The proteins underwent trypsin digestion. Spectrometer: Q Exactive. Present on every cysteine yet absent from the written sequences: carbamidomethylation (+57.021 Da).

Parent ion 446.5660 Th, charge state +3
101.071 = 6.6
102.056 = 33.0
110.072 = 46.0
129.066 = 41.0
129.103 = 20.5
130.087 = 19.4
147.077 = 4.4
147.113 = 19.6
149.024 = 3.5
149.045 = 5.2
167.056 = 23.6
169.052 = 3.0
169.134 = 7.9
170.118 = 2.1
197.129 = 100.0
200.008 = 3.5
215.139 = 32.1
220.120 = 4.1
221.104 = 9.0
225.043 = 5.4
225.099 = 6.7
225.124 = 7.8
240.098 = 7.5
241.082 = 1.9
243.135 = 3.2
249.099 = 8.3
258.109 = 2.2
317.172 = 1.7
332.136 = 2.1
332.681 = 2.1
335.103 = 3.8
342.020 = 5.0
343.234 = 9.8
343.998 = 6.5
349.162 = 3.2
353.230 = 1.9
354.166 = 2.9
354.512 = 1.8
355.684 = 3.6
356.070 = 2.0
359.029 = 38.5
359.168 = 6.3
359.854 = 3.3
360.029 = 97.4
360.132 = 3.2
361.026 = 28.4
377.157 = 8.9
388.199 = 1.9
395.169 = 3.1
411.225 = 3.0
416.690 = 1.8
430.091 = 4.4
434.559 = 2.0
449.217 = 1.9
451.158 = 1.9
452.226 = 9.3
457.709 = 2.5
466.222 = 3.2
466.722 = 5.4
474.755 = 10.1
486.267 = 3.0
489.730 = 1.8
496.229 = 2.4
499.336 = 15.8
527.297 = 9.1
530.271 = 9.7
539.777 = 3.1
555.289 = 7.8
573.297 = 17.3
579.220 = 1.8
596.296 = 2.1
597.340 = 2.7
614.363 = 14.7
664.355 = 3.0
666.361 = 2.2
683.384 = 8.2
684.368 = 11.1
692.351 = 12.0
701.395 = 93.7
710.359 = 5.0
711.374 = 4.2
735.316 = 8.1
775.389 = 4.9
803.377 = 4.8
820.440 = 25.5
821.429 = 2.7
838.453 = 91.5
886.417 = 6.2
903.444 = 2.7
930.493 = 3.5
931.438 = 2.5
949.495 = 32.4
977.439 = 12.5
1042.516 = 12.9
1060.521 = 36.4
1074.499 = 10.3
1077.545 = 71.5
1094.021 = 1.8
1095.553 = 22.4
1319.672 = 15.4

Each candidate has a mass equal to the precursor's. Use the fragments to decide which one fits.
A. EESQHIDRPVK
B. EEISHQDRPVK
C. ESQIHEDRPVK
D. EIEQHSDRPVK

Answer: D (EIEQHSDRPVK).

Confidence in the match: high, 99%
Peaks accounted for: {"197.129": "internal PV", "701.395": "y6", "838.453": "y7", "1077.545": "y9-H2O", "110.072": "immonium H", "102.056": "a1", "949.495": "y8-NH3", "215.139": "a2", "820.440": "y7-H2O", "1095.553": "y9", "129.103": "y1-H2O", "147.113": "y1", "130.087": "y1-NH3", "499.336": "y4", "614.363": "y5", "977.439": "b8-H2O", "684.368": "y6-NH3", "1074.499": "b9-H2O", "474.755": "y8-H2O^2", "343.234": "y3", "377.157": "internal EQH-H2O", "683.384": "y6-H2O", "169.134": "internal PV-CO", "225.124": "b2-H2O", "240.098": "internal EQ-H2O", "225.099": "internal HS", "101.071": "immonium Q", "359.168": "internal SDR", "243.135": "b2", "395.169": "internal EQH", "354.166": "b3-H2O", "821.429": "y7-NH3", "597.340": "y5-NH3", "496.229": "internal HSDR", "258.109": "internal EQ", "596.296": "b10^2", "353.230": "internal RPV"}